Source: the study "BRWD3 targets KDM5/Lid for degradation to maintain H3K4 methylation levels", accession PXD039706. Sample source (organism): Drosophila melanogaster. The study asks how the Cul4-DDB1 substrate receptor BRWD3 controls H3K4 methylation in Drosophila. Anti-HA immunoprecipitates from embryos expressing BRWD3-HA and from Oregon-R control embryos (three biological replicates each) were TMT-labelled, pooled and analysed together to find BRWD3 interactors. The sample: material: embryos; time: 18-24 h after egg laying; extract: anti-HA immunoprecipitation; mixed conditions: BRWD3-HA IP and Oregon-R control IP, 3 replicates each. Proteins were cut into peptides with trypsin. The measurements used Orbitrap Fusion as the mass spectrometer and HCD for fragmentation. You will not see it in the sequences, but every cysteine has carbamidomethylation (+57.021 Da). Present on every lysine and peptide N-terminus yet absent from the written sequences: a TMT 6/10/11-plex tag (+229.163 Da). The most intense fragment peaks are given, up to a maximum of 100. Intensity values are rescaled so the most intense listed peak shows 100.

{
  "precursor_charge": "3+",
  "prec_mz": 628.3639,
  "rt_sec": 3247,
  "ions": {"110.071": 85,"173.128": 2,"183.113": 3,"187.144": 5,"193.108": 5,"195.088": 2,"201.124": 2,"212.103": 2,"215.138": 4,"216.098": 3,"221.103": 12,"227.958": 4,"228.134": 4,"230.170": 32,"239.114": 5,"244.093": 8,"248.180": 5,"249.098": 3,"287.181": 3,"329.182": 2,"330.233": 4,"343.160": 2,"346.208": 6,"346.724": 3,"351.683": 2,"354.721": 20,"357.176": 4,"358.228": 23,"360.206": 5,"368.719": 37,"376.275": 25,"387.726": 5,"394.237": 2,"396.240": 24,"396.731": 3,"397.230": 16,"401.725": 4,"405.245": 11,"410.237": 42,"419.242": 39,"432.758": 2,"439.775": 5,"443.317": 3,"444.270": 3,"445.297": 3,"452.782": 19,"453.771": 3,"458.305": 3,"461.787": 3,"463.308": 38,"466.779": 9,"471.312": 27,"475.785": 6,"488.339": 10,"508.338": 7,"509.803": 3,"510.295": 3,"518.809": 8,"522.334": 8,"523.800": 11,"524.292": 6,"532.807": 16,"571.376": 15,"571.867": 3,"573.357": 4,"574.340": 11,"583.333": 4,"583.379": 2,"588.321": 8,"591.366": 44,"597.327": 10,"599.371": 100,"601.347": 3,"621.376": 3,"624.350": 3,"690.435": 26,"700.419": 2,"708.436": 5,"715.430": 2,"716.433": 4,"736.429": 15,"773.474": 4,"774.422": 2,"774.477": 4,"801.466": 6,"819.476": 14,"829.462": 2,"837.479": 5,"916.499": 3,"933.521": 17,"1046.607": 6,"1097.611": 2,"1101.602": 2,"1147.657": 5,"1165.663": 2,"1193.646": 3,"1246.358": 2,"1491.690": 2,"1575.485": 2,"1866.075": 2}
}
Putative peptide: QLQHTLNEVQSK
Match probability: 0.99
Modified residues: only the fixed ones
Theoretical neutral mass: 1882.0678 Da
Precursor error: +1.1 ppm
Matched intensity: 70%
Bonds covered: 11 of 11
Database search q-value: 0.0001
Observed mass: 1882.070 Da
Residues the ladder does not order: none
Identified fragments:
599.371  b3
110.071  immonium H
591.366  y3
419.242  b5^2+
463.308  y2
368.719  b4^2+
230.170  intact tag
471.312  b2
690.435  y4
376.275  y1
358.228  b1
933.521  y6
532.807  b7^2+
736.429  b4
571.376  a3
819.476  y5
221.103  internal-HT-18
523.800  y7^2+
597.327  b8^2+
466.779  b6-18^2+
244.093  internal-NE
588.321  b8-18^2+
475.785  b6^2+
524.292  b7-17^2+
801.466  y5-18
1046.607  y7
360.206  b4-17^2+
708.436  a4
1147.657  y8
239.114  internal-HT
837.479  b5
187.144  internal-TL-28
401.725  y5-17^2+
215.138  internal-TL
573.357  y3-18
330.233  a1
228.134  internal-LN
357.176  internal-LNE
1193.646  b8
443.317  a2
216.098  internal-QS
287.181  y3-18^2+
445.297  y2-18
916.499  y6-17
343.160  internal-NEV
329.182  internal-TLN